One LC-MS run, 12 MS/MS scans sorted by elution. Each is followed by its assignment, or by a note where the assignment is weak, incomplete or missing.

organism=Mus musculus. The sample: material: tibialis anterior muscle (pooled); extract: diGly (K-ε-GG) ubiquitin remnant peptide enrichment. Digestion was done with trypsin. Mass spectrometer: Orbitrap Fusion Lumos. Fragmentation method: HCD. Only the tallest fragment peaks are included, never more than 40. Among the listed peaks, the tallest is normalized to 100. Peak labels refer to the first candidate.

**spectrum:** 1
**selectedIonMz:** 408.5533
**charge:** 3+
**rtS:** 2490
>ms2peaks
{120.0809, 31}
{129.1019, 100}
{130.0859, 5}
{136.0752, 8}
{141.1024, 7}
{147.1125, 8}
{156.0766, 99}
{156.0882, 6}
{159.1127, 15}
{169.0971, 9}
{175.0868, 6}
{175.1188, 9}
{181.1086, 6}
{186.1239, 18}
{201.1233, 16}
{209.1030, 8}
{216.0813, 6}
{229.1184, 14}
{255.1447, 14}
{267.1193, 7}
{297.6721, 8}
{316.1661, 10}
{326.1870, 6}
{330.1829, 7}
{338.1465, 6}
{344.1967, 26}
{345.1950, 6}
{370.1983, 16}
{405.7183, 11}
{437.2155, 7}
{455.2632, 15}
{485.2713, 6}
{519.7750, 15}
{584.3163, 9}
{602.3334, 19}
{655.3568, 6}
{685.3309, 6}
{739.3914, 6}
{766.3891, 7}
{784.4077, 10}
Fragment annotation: y1 (156.0766) | y2 (255.1447) | y4 (455.2632) | y5 (602.3334) | y6 (739.3914) | y6^2 (370.1983) | y7^2 (405.7183) | y9^2 (519.7750) | b2 (186.1239) | b5 (485.2713) | y5-18 (584.3163) | b2-17 (169.0971) | internal-AH-28 (181.1086) | internal-SL (201.1233) | internal-AH (209.1030) | internal-VE (229.1184) | internal-EAH (338.1465) | internal-VEAH (437.2155) | F immonium (120.0809)
ID: GKVEAHFSLVH
Match confidence: 0.90
Chemical formula: C56H86N16O15
Monoisotopic mass: 1222.6459 Da
Error: -6.4 ppm
Share of listed intensity explained: 55%
Backbone bonds with an ion: 7 of 10
Organism: Mus musculus

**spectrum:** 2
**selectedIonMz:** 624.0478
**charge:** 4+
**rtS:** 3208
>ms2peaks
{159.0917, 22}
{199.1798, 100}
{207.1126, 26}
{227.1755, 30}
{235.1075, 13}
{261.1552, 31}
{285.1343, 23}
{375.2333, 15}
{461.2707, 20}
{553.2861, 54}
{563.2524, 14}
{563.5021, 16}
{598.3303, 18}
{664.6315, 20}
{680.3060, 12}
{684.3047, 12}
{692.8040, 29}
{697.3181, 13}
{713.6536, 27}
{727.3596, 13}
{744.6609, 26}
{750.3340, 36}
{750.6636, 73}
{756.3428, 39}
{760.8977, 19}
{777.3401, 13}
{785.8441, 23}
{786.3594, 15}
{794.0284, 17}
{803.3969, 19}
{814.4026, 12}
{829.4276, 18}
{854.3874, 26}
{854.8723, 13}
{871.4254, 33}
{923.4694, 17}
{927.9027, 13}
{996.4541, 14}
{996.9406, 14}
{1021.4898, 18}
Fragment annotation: y2 (261.1552) | y4 (461.2707) | y5 (598.3303) | y6 (727.3596) | y7 (814.4026) | y8 (871.4254) | y14^2 (692.8040) | y15^2 (785.8441) | y16^2 (854.3874) | y17^2 (927.9027) | y18^2 (996.4541) | y18^3 (664.6315) | y19^3 (713.6536) | y20^3 (756.3428) | y21^3 (794.0284) | b2 (227.1755) | y14-17^2 (684.3047) | y15-17^2 (777.3401) | a2 (199.1798) | internal-FH (285.1343) | W immonium (159.0917)
ID: LIQFHFHWGSSD[Dehydrated]GQGSEHTVNK
Match confidence: 0.40
Competing matches: LIQFHFHWGS[Dehydrated]SDGQGSEHTVNK (confidence 0.25); LIQFHFHWGSS[Dehydrated]DGQGSEHTVNK (confidence 0.25)

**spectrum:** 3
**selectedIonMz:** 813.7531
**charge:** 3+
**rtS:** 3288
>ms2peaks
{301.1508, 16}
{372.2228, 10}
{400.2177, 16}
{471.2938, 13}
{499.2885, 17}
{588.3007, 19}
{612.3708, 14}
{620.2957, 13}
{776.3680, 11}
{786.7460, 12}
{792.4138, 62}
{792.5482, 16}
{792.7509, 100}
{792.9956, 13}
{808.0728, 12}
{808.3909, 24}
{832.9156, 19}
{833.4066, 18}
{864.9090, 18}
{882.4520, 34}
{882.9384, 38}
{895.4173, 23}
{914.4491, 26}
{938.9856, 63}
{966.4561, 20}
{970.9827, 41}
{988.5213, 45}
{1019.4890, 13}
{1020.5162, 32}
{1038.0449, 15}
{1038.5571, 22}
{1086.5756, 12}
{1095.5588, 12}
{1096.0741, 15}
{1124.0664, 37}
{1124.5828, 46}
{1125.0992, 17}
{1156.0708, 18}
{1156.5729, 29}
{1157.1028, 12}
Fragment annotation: y11^2 (620.2957) | y15^2 (864.9090) | y16^2 (914.4491) | y17^2 (970.9827) | y18^2 (1020.5162) | y21^2 (1156.0708) | b3 (301.1508) | b4 (400.2177) | b5 (499.2885) | b6 (612.3708) | y8-18 (895.4173) | b21-18^2 (1124.0664) | a4 (372.2228) | a5 (471.2938) | precursor-17^3 (808.0728) | y21^2 iso1 (1156.5729)
ID: KGDVVIVLTGW[Dioxidation]RP[Oxidation]GSGFTNTMR
Match confidence: 0.30
Competing matches: KGDVVIVLTGW[Dioxidation]RPGSGFTNTM[Oxidation]R (confidence 0.05)

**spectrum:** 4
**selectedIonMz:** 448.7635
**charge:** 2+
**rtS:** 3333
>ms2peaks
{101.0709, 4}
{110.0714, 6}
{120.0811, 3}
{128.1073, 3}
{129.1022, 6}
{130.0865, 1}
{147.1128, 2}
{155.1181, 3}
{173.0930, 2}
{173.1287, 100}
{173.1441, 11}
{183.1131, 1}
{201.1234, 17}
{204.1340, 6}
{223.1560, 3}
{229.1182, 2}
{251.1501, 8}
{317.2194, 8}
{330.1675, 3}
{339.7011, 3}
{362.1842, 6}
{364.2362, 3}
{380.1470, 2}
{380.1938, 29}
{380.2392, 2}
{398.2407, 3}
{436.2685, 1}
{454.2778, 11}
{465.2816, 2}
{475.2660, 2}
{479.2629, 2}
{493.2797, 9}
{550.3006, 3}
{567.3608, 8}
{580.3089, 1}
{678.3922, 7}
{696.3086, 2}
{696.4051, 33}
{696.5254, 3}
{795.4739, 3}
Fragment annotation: y1 (147.1128) | y2 (204.1340) | y3 (317.2194) | y4 (454.2778) | y5 (567.3608) | y6 (696.4051) | y7 (795.4739) | y7^2 (398.2407) | b2 (201.1234) | b3 (330.1675) | b5 (580.3089) | y1-18 (129.1022) | y1-17 (130.0865) | y4-18 (436.2685) | y6-18 (678.3922) | y6-18^2 (339.7011) | b2-18 (183.1131) | a2 (173.1287) | internal-LH-28 (223.1560) | internal-VE (229.1182) | internal-LH (251.1501) | internal-ELH-18 (362.1842) | internal-LHI (364.2362) | internal-ELH (380.1938) | internal-VELH (479.2629) | internal-ELHI (493.2797) | H immonium (110.0714)
ID: TVELHIGK
Match confidence: 0.99
Chemical formula: C40H69N11O12
Monoisotopic mass: 895.5127 Da
Error: -0.3 ppm
Share of listed intensity explained: 87%
Backbone bonds with an ion: 7 of 7
Organism: Mus musculus

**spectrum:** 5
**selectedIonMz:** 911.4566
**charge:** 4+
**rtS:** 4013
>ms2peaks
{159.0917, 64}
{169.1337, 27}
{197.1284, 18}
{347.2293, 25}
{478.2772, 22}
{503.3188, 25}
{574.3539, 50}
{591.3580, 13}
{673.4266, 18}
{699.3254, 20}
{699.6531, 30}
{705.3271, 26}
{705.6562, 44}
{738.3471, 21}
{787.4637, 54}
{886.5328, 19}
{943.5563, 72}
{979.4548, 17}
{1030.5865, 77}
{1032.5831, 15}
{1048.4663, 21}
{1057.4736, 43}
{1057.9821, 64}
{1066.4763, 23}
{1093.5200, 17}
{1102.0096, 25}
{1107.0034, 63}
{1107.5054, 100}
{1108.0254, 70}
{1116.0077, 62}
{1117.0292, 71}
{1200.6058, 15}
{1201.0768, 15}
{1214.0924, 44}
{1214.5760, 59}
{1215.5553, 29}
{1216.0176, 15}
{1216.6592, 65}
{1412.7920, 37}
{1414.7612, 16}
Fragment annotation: y3 (347.2293) | y5 (503.3188) | y6 (574.3539) | y7 (673.4266) | y8 (787.4637) | y9 (886.5328) | y10 (943.5563) | y11 (1030.5865) | y12 (1216.6592) | y14 (1412.7920) | b5 (478.2772) | b6 (591.3580) | b18^2 (979.4548) | b20^2 (1066.4763) | b21^2 (1116.0077) | b23^2 (1214.0924) | b20-18^2 (1057.4736) | b21-18^2 (1107.0034) | internal-VP-28 (169.1337) | internal-VP (197.1284) | W immonium (159.0917) | b20-18^2 iso1 (1057.9821) | b21-18^2 iso1 (1107.5054)
ID: LGVHALSC[Carbamidomethyl]HGW[Dioxidation]VLGEHGDSSVPVWSGVNVAGVSLK
Match confidence: 0.30

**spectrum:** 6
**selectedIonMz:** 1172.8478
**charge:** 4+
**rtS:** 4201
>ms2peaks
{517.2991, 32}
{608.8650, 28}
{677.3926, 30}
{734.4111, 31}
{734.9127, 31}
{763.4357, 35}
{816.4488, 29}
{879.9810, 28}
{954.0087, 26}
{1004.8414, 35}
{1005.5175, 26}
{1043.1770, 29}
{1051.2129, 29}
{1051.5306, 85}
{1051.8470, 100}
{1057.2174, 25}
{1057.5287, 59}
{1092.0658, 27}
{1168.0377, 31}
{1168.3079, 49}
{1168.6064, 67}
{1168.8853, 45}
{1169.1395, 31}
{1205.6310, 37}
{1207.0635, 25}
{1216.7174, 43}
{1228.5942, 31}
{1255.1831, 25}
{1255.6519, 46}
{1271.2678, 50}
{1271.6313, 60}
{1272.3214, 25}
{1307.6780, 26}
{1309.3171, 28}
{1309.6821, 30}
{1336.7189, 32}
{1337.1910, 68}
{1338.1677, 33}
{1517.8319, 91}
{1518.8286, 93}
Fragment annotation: y4 (517.2991) | y6 (763.4357) | y11 (1307.6780) | y13 (1517.8319) | b11 (1216.7174) | b11^2 (608.8650) | b12^2 (677.3926) | b13^2 (734.4111) | b15^2 (879.9810) | b20^2 (1205.6310) | b13^2 iso1 (734.9127) | y13 iso1 (1518.8286)
ID: SKRPPTHITVVHNYQFFELDVYHSDGTPLTSDQIFVQLEK selected as M+2
Match confidence: 0.40
Competing matches: SKRPPTHITVVHN[Deamidated]YQFFELDVYHSDGTPLTSDQIFVQLEK selected as M+1 (confidence 0.15)

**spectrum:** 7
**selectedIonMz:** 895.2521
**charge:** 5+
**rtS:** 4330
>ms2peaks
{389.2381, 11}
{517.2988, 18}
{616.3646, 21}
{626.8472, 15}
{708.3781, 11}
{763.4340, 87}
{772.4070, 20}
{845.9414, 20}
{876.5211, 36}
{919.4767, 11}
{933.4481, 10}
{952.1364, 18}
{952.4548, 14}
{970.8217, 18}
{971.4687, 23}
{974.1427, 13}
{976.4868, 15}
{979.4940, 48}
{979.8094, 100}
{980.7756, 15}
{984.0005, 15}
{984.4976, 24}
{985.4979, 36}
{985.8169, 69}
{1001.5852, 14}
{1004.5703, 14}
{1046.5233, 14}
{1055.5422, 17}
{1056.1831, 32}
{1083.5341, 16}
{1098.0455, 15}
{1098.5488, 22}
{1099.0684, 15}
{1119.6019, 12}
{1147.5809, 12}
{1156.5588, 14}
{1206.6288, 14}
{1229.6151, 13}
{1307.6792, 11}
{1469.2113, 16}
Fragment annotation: y3 (389.2381) | y4 (517.2988) | y5 (616.3646) | y6 (763.4340) | y7 (876.5211) | y8 (1004.5703) | y9 (1119.6019) | y10 (1206.6288) | y11 (1307.6792) | b9 (1001.5852) | b11^2 (626.8472) | b12^2 (708.3781) | b13^2 (772.4070) | b14^2 (845.9414) | b15^2 (919.4767) | b16^2 (984.0005) | b18^2 (1098.0455) | b19^2 (1147.5809) | b30^3 (1156.5588) | b25-17^2 (1469.2113) | b16^2 iso1 (984.4976) | b18^2 iso1 (1098.5488)
ID: RPPTHITVVHNYQFFELDVYHSDGTPLTSDQIFVQLEK selected as M+1
Match confidence: 0.99
Chemical formula: C205H304N52O61
Monoisotopic mass: 4470.2284 Da
Share of listed intensity explained: 47%
Backbone bonds with an ion: 18 of 37
Organism: Mus musculus

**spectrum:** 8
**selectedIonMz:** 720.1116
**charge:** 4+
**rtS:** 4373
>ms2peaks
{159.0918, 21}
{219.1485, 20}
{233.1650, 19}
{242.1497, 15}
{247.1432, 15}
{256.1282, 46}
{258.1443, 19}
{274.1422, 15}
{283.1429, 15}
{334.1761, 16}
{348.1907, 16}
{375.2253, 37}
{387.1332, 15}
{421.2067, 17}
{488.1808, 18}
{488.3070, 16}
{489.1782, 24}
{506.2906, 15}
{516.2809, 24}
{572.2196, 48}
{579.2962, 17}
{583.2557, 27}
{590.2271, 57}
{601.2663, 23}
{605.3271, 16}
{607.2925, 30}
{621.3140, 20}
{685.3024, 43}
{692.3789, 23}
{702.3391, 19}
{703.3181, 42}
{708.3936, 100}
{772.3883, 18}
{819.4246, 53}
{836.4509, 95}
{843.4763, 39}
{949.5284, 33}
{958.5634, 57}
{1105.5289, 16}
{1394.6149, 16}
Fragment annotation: y3 (375.2253) | y4 (488.3070) | y6 (708.3936) | y7 (836.4509) | y8 (949.5284) | y21^3 (819.4246) | b3 (274.1422) | b4 (421.2067) | b6 (621.3140) | y2-18 (258.1443) | b3-18 (256.1282) | b5-18 (516.2809) | internal-VF-28 (219.1485) | internal-IQ (242.1497) | internal-VF (247.1432) | internal-SVF (334.1761) | internal-FLS (348.1907) | W immonium (159.0918)
ID: SSVFLSWTKPIYDGGC[Carbamidomethyl]EIQGYIVEK selected as M+1
Match confidence: 0.90
Chemical formula: C132H198N30O40S
Monoisotopic mass: 2875.4102 Da
Share of listed intensity explained: 49%
Backbone bonds with an ion: 8 of 24

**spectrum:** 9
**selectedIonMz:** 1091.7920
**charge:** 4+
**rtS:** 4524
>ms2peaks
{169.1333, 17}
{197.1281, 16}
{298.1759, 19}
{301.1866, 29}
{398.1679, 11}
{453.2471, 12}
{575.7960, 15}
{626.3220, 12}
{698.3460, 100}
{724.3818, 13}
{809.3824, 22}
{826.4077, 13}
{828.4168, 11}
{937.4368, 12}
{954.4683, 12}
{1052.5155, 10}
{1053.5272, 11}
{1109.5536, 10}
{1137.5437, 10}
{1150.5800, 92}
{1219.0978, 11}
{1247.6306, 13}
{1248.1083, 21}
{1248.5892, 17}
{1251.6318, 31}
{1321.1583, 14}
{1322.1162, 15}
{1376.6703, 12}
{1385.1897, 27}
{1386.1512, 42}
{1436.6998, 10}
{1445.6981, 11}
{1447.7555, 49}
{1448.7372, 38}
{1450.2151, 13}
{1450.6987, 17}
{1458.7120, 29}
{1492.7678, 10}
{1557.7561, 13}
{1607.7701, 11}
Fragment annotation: y3 (301.1866) | y7 (698.3460) | y8 (826.4077) | y9 (954.4683) | y10 (1053.5272) | y11 (1150.5800) | y11^2 (575.7960) | y12 (1251.6318) | y12^2 (626.3220) | y14 (1447.7555) | y14^2 (724.3818) | b12 (1492.7678) | b13^2 (828.4168) | b19^2 (1137.5437) | b20^2 (1219.0978) | b22^2 (1321.1583) | b23^2 (1385.1897) | b24^2 (1458.7120) | y8-17 (809.3824) | y9-17 (937.4368) | b11-17 (1376.6703) | b24-17^2 (1450.2151) | internal-PV-28 (169.1333) | internal-PV (197.1281) | internal-PIS (298.1759) | internal-PGEN (398.1679) | internal-PVQQ (453.2471)
ID: KQTRPISFFQC[Carbamidomethyl]VYLNGYNGYGFQFPVTPVQQPGENPGK selected as M+1
Match confidence: 0.65
Competing matches: KQTRPISFFQC[Carbamidomethyl]VYLN[Deamidated]GYNGYGFQFPVTPVQQPGENPGK (confidence 0.20)
Organism: Mus musculus

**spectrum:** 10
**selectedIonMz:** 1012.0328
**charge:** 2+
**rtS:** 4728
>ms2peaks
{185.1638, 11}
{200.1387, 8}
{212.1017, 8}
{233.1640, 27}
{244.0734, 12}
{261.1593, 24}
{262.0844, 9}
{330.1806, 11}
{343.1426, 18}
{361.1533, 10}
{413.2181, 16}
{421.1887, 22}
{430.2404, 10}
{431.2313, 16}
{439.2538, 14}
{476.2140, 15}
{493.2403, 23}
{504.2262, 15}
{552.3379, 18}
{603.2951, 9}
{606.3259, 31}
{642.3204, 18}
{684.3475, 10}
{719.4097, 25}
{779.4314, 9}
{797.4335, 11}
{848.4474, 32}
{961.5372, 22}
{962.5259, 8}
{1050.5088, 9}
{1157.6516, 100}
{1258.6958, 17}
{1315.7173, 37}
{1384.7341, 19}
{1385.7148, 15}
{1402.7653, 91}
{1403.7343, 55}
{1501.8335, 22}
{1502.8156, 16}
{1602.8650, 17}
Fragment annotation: y3 (493.2403) | y4 (606.3259) | y5 (719.4097) | y6 (848.4474) | y7 (961.5372) | y9 (1157.6516) | y10 (1258.6958) | y11 (1315.7173) | y12 (1402.7653) | y13 (1501.8335) | y14 (1602.8650) | b2 (261.1593) | b3 (421.1887) | y3-17 (476.2140) | y12-18 (1384.7341) | y12-17 (1385.7148) | b4-18 (504.2262) | b5-18 (603.2951) | a2 (233.1640) | internal-C[Carbamidomethyl]T-18 (244.0734) | internal-C[Carbamidomethyl]T (262.0844) | internal-C[Carbamidomethyl]TV-18 (343.1426) | internal-C[Carbamidomethyl]TV (361.1533) | internal-PVIE (439.2538) | internal-PVIEI (552.3379)
ID: FLC[Carbamidomethyl]TVSGTPVIEIIW[Dioxidation]QK
Match confidence: 0.90
Chemical formula: C93H147N21O27S
Monoisotopic mass: 2022.0496 Da
Error: +0.7 ppm
Share of listed intensity explained: 75%
Backbone bonds with an ion: 12 of 16
Organism: Mus musculus

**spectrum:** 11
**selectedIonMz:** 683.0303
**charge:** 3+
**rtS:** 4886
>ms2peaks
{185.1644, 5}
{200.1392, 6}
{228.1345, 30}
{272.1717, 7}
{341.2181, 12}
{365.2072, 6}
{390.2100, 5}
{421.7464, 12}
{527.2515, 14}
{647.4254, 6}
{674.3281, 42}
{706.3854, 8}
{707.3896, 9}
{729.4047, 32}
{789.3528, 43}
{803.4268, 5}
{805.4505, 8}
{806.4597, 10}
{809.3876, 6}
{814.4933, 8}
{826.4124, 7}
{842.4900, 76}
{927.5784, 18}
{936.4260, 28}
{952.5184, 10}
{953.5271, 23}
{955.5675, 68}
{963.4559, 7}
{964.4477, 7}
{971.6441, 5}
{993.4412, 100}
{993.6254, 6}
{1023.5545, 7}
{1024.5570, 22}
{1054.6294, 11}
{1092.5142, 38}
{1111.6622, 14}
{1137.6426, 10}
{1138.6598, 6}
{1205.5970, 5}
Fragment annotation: y2 (272.1717) | y5 (527.2515) | y6 (674.3281) | y7 (789.3528) | y8 (936.4260) | y9 (993.4412) | y10 (1092.5142) | y11 (1205.5970) | b7 (729.4047) | b7^2 (365.2072) | b8 (842.4900) | b8^2 (421.7464) | b9 (955.5675) | b10 (1054.6294) | b11 (1111.6622) | a8 (814.4933) | a9 (927.5784)
ID: RPFGISALIVGFDFD[Dehydrated]GTPR
Match confidence: 0.50
Competing matches: RPFGISALIVGFDFDGT[Dehydrated]PR (confidence 0.35)
Organism: Mus musculus

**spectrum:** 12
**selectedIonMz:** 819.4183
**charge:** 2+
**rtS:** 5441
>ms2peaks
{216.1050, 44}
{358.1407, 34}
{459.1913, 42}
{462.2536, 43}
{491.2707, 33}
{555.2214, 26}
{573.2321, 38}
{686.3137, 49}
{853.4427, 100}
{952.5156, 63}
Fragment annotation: y4 (462.2536) | y7 (853.4427) | y8 (952.5156) | b3 (358.1407) | b4 (459.1913) | b5 (573.2321) | b6 (686.3137) | b5-18 (555.2214)
ID: LM[Oxidation]N[Ammonia-loss]TNLVFIMVESK
Match confidence: 0.30
Competing matches: LM[Oxidation]NTN[Ammonia-loss]LVFIMVESK (confidence 0.10)